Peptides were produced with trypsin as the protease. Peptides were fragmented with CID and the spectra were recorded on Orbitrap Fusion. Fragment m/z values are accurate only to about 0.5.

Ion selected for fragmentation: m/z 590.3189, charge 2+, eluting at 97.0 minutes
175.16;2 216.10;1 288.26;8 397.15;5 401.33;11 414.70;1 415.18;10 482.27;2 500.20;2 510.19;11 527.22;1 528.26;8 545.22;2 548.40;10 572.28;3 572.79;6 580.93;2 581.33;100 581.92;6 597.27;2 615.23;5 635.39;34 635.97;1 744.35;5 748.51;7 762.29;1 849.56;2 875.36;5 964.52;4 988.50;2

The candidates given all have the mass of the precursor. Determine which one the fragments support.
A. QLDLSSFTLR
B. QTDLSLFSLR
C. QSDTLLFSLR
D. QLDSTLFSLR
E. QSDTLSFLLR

E: QSDTLSFLLR. Totals of matched b and y ions: 2 for A, 4 for B, 8 for C, 4 for D and 10 for E.

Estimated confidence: almost certain
Assigned peaks: 581.33 precursor-H2O++, 635.39 y5+, 401.33 y3+, 548.40 y4+, 415.18 b4-NH3+, 528.26 b5-NH3+, 288.26 y2+, 748.51 y6+, 615.23 b6-NH3+, 875.36 b8-NH3+, 964.52 y8+, 545.22 b5+, 849.56 y7+, 988.50 b9-NH3+, 175.16 y1+, 216.10 b2+